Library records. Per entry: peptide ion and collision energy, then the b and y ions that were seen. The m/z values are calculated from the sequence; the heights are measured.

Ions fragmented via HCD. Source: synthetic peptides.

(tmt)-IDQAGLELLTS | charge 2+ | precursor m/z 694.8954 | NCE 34
207.0975;16[y2]  320.1816;3[y3]  343.2543;2[b1]  458.2812;7[b2]
586.3398;7[b3]  657.3769;13[b4]  714.3984;54[b5]  827.4824;30[b6]
956.5250;100[b7]  1069.6091;43[b8]  1182.6931;11[b9]

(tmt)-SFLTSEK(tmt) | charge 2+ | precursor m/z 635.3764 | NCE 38
317.2022;100[b1]  376.2757;80[y1]  464.2707;91[b2]  505.3183;25[y2]
577.3547;66[b3]  592.3503;56[y3]  678.4024;36[b4]  693.3980;65[y4]
765.4344;14[b5]  806.4821;27[y5]  894.4770;16[b6]  953.5505;19[y6]

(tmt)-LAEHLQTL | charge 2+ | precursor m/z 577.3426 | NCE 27
132.1019;10[y1]  233.1496;4[y2]  340.7001;30[b4^2]  361.2082;9[y3]
397.2421;22[b5^2]  461.2714;100[b6^2]  511.7953;73[b7^2]  543.3340;11[b3]
680.3929;24[b4]  793.4769;23[b5]  921.5355;3[b6]

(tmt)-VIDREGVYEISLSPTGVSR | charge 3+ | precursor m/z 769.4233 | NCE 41
175.1190;62[y1]  262.1510;11[y2]  308.6743;6[y6^2]  329.2386;30[b1]
357.2290;18[b4^2]  418.2408;15[y4]  421.7503;4[b5^2]  442.3227;16[b2]
450.2610;7[b6^2]  499.7953;13[b7^2]  519.2885;8[y5]  557.3496;35[b3]
581.3269;19[b8^2]  616.3413;60[y6]  645.8482;100[b9^2]  702.3903;30[b10^2]
703.3734;55[y7]  704.3776;13[y13^2]  745.9062;48[b11^2]  802.4483;14[b12^2]
816.4574;29[y8]  845.9643;30[b13^2]  875.4601;33[y16^2]  903.4894;68[y9]
998.5832;7[b7]  1016.5735;26[y10]  1066.5754;15[b18^2]  1145.6161;11[y11]
1290.6891;12[b9]  1308.6794;16[y12]

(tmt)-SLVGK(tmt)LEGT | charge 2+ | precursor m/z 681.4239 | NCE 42
120.0655;1[y1]  317.2022;92[b1]  430.2863;100[b2]  472.3207;35[b5^2]
528.8627;19[b6^2]  529.3547;74[b3]  586.3762;37[b4]  593.3840;33[b7^2]
621.8947;11[b8^2]  776.4716;14[y5]  833.4930;49[y6]  932.5614;22[y7]
1045.6455;13[y8]

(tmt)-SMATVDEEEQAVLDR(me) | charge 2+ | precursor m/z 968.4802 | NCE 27
189.1346;100[y1]  317.2022;20[b1]  448.2427;25[b2]  519.2798;28[b3]
620.3275;20[b4]  715.4097;17[y6]  719.3959;29[b5]  834.4229;64[b6]
844.4523;15[y7]  963.4655;17[b7]  973.4949;11[y8]  1092.5081;19[b8]
1102.5375;46[y9]  1217.5645;24[y10]  1221.5507;14[b9]  1316.6328;8[y11]
1417.6805;13[y12]  1420.6464;8[b11]  1488.7177;13[y13]  1747.8258;24[b14]

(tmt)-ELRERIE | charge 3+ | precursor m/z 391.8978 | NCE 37
148.0604;25[y1]  261.1445;3[y2]  314.7026;18[b3^2]  351.6983;6[y5^2]
359.2128;100[b1]  379.2239;10[b4^2]  408.2403;73[y6^2]  417.2456;27[y3]
457.2745;8[b5^2]  472.2969;16[b2]  546.2882;28[y4]  757.4406;4[b4]

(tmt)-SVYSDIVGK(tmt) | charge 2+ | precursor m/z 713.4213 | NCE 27
317.2022;35[b1]  376.2757;15[y1]  416.2707;47[b2]  433.2972;82[y2]
532.3656;42[y3]  579.3340;29[b3]  645.4497;100[y4]  666.3660;18[b4]
760.4766;17[y5]  781.3929;99[b5]  847.5087;40[y6]  894.4770;29[b6]
993.5454;38[b7]  1010.5720;39[y7]  1109.6404;12[y8]

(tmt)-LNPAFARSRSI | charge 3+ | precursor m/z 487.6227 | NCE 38
132.1019;2[y1]  219.1339;2[y2]  343.2543;9[b1]  345.2063;1[y6^2]
375.2350;1[y3]  454.2591;1[y8^2]  457.2972;100[b2]  462.2671;6[y4]
500.3005;2[b7^2]  502.7854;6[y9^2]  543.8165;1[b8^2]  554.3500;2[b3]
559.8069;10[y10^2]  625.3871;14[b4]  772.4555;2[b5]  1004.5636;1[y9]